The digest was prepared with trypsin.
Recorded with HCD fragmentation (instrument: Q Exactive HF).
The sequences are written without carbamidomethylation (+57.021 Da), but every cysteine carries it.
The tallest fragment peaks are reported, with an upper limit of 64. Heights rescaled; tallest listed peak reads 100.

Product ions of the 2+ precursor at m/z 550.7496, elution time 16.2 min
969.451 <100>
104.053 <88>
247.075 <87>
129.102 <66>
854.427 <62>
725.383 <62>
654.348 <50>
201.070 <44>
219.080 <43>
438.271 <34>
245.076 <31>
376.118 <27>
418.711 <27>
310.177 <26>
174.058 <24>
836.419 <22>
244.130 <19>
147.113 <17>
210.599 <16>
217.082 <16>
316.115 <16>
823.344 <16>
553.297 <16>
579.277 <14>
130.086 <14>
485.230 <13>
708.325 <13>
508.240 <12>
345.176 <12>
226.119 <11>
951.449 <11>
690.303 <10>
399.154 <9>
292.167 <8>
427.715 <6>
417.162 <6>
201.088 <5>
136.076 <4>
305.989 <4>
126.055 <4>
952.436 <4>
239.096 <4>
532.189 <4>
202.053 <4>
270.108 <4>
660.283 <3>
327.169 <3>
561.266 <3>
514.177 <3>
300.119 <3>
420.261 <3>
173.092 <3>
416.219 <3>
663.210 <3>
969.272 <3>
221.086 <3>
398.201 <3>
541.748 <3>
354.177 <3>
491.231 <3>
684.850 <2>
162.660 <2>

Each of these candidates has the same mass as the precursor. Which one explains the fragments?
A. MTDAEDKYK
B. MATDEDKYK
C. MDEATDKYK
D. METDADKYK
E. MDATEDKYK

C.

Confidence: 99%
Peaks accounted for:
| m/z | ion |
|---|---|
| 147.113 | y1 |
| 310.177 | y2 |
| 438.271 | y3 |
| 553.297 | y4 |
| 654.348 | y5 |
| 725.383 | y6 |
| 854.427 | y7 |
| 427.715 | y7 2+ |
| 969.451 | y8 |
| 485.230 | y8 2+ |
| 247.075 | b2 |
| 376.118 | b3 |
| 129.102 | y1-H2O |
| 130.086 | y1-NH3 |
| 292.167 | y2-H2O |
| 420.261 | y3-H2O |
| 836.419 | y7-H2O |
| 418.711 | y7-H2O 2+ |
| 951.449 | y8-H2O |
| 952.436 | y8-NH3 |
| 219.080 | a2 |
| 541.748 | precursor-H2O 2+ |
| 173.092 | int(AT) |
| 201.088 | int(EA) |
| 217.082 | int(TD) |
| 244.130 | int(DK) |
| 245.076 | int(DE) |
| 316.115 | int(DEA) |
| 327.169 | int(TDK-H2O) |
| 345.176 | int(TDK) |
| 417.162 | int(DEAT) |
| 508.240 | int(TDKY) |
| 104.053 | imm(M) |
| 136.076 | imm(Y) |